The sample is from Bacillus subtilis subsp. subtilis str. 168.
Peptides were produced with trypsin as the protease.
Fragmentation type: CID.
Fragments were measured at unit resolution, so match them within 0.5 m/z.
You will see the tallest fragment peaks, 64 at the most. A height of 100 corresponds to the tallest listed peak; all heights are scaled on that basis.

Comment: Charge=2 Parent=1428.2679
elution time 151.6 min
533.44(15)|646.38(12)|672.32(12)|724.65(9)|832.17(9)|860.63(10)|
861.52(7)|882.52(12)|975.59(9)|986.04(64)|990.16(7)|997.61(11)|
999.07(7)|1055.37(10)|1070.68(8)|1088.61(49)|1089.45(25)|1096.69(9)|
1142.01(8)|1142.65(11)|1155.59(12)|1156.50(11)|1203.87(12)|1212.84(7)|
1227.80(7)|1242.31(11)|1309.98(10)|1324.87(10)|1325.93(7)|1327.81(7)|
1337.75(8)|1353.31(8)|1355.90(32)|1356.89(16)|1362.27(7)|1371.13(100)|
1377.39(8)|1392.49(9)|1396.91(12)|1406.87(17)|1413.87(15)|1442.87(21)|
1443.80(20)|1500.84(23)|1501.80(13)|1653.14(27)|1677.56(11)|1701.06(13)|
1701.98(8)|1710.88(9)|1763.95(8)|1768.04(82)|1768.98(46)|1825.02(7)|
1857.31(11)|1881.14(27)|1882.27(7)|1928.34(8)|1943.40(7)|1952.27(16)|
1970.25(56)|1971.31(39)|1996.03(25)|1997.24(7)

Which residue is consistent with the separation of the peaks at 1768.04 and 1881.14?
The residue matching the gap of 113.10 is leucine or isoleucine (L/I), residue mass 113.08.

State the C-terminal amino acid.
K, that is, lysine.

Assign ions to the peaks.
533.44 is y5, 646.38 is y6 +I, 860.63 is y8 +TI, 975.59 is y9 +D, 1088.61 is y10 +I, 1203.87 is y11 +D, 1413.87 is y13 +PL, 1500.84 is y14 +S, 1701.06 is y16 +TV, 1857.31 is y17 +R, 1970.25 is y18 +L, 986.04 is y18^2, 1242.31 is y23^2, 1371.13 is y26^2 +GIS, 672.32 is b7, 1155.59 is b11, 1355.90 is b13 +TV, 1442.87 is b14 +S, 1653.14 is b16 +PL, 1768.04 is b17 +D, 1881.14 is b18 +I, 1996.03 is b19 +D, 1070.68 is y10-18, 1396.91 is y13-17, 1952.27 is y18-18, 1337.75 is b13-18, 1327.81 is a13, 861.52 is y8 iso1, 1089.45 is y10 iso1, 1156.50 is b11 iso1, 1356.89 is b13 iso1, 1443.80 is b14 iso1, 1501.80 is y14 iso1, 1701.98 is y16 iso1, 1768.98 is b17 iso1, 1882.27 is b18 iso1, 1971.31 is y18 iso1

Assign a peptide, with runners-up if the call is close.
DGISAEVVDLRTVSPLDIDTIIASVEK - 99%

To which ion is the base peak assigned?
The peak at m/z 1371.13 comes from y26^2, that is, the last 26 residues (GISAEVVDLRTVSPLDIDTIIASVEK), charge 2+.

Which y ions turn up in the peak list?
y5, y6, y8, y9, y10, y11, y13, y14, y16, y17, y18, y23 and y26.